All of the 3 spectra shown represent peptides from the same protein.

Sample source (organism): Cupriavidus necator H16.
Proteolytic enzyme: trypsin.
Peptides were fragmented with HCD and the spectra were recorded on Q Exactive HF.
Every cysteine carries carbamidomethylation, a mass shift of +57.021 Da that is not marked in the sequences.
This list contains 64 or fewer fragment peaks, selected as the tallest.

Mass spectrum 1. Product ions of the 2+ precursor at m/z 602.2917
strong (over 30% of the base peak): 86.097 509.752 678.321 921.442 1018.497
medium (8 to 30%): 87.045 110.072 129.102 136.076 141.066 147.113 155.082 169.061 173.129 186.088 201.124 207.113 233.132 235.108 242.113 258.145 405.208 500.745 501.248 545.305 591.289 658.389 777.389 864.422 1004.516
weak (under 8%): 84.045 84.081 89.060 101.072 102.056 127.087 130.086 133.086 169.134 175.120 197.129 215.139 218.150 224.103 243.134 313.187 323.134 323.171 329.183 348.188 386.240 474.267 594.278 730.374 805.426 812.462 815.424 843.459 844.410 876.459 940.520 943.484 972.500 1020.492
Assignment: ANPGSVSWGGGSK
Assignment confidence: 99%
Interpreted peaks: immonium K-NH3 84.08; internal PG-CO 127.09; y1-H2O 129.10; y1-NH3 130.09; y1 147.11; internal PG 155.08; b2-NH3 169.06; b2 186.09; internal PGS-H2O 224.10; internal PGS 242.11; b4-NH3 323.13; y4 348.19; y5 405.21; y11-H2O++ 500.75; y11-H2O++ isotope 501.25; y11++ 509.75; y6 591.29; y7 678.32; y8 777.39; y9 864.42; y10 921.44; y11 1018.50

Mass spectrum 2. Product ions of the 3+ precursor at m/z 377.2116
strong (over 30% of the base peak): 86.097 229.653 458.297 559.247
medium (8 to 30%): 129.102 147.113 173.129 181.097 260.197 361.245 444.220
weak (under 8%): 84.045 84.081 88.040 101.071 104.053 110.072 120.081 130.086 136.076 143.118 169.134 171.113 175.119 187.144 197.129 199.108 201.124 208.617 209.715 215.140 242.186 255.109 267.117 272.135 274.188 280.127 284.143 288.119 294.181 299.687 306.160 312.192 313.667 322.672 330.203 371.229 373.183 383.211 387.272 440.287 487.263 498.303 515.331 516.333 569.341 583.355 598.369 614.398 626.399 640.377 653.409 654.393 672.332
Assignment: DRTADIPTLK
Assignment confidence: 99%
Interpreted peaks: immonium K-NH3 84.08; immonium L/I 86.10; a1 88.04; y1-H2O 129.10; y1-NH3 130.09; y1 147.11; internal PT-CO 171.11; internal PT-H2O 181.10; internal TL-CO 187.14; internal TL-H2O 197.13; internal PT 199.11; internal TL 215.14; y4++ 229.65; y2-H2O 242.19; b2-NH3 255.11; y2 260.20; b2 272.14; b5++ 280.13; internal TAD 288.12; internal IPT-H2O 294.18; internal IPT 312.19; y3 361.25; b3 373.18; y4-H2O 440.29; b4 444.22; y4 458.30; b5 559.25; b6 672.33

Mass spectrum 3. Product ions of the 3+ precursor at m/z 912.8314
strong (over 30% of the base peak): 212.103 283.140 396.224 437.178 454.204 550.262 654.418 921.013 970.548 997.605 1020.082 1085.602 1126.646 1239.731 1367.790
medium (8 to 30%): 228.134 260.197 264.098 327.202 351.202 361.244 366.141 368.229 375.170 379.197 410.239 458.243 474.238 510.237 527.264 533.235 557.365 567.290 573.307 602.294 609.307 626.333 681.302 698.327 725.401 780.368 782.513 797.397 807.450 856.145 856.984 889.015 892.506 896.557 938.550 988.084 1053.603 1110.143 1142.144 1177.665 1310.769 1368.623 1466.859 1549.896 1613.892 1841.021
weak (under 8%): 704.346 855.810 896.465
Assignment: GNPNALMVVGAVM[Oxidation]VGAIETNKPPVTLK
Assignment confidence: 99%
Interpreted peaks: internal NP 212.10; internal VGA 228.13; y2 260.20; internal PNA 283.14; internal VVGA 327.20; y3 361.24; b4-NH3 366.14; internal GAVM[Oxidation] 375.17; internal PNAL 396.22; b5-NH3 437.18; b5 454.20; internal PNALM 527.26; b6-NH3 550.26; y5 557.37; b6 567.29; internal PNALMV 626.33; y6 654.42; b7-NH3 681.30; b7 698.33; b8-NH3 780.37; y7 782.51; b8 797.40; y15++ 807.45; y25+++ 855.81; y25+++ isotope 856.15; y16++ 856.98; y18-CH4SO++ 889.02; y17++ 892.51; b9 896.47; y8 896.56; y18++ 921.01; y19-CH4SO++ 938.55; y19++ 970.55; y20-CH4SO++ 988.08; y9 997.61; y20++ 1020.08; y21-CH4SO++ 1053.60; y21++ 1085.60; y22-CH4SO++ 1110.14; y10 1126.65; y22++ 1142.14; y23++ 1177.67; y11 1239.73; y12 1310.77; y13 1367.79; y14 1466.86; y15-CH4SO 1549.90; y15 1613.89; y18 1841.02

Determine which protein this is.
Probable extra-cytoplasmic solute receptor,putative component of transport system, tripartite tricarboxylate transport (TTT) family (H16_A3718, Q0K5E7).

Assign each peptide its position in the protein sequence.
GNPNALMVVGAVMVGAIETNKPPVTLK (88-114), ANPGSVSWGGGSK (149-161), DRTADIPTLK (231-240).

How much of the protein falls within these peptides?
50 of 322 residues, which is 16%.